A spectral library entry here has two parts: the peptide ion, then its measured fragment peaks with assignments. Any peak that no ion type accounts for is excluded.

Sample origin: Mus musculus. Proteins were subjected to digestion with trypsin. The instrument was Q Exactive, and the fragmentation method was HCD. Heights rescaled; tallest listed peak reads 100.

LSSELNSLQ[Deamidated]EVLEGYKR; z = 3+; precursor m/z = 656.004
136.0752 [48] = immonium Y, 158.0919 [6] = y1-NH3,
173.1277 [26] = a2, 175.1184 [19] = y1,
183.1124 [15] = b2-H2O, 185.1642 [9] = VL-CO internal,
189.0865 [5] = SE-CO internal, 193.0961 [14] = GY-CO internal,
199.0703 [5] = SE-H2O internal, 201.1225 [29] = b2,
202.0818 [7] = NS internal, 213.1589 [6] = VL internal,
215.1382 [19] = EL-CO internal, 217.0815 [10] = SE internal,
221.0917 [7] = GY internal, 225.1221 [7] = EL-H2O internal,
228.1340 [7] = LN internal, 229.1178 [9] = EV internal,
241.0808 [14] = Q[Deamidated]E-H2O internal, 243.1332 [23] = EL internal,
259.0914 [18] = Q[Deamidated]E internal, 270.1442 [9] = b3-H2O,
297.1553 [8] = LNS-H2O internal, 300.1543 [10] = LEG internal,
312.1551 [9] = SEL-H2O internal, 315.1651 [15] = LNS internal,
330.1644 [8] = SEL internal, 357.1763 [10] = ELN internal,
358.1590 [6] = Q[Deamidated]EV internal, 399.1843 [14] = b4-H2O,
417.1966 [16] = b4, 444.2081 [7] = SELN internal,
459.2080 [7] = SLQ[Deamidated]E internal, 502.2866 [6] = a5,
512.2725 [8] = b5-H2O, 530.2819 [6] = b5,
626.3153 [6] = b6-H2O, 644.3237 [14] = b6,
652.3286 [100] = y5, 713.3415 [17] = b7-H2O,
714.3358 [11] = b7-NH3, 731.3535 [21] = b7,
765.4120 [92] = y6, 826.4326 [5] = b8-H2O,
844.4377 [7] = b8, 864.4799 [30] = y7,
955.4737 [6] = b9-H2O, 973.4850 [8] = b9,
993.5248 [23] = y8, 1084.5143 [5] = b10-H2O,
1085.5093 [6] = b10-NH3, 1102.5254 [19] = b10,
1104.5502 [5] = y9-H2O, 1122.5659 [21] = y9
Probability correct: 95%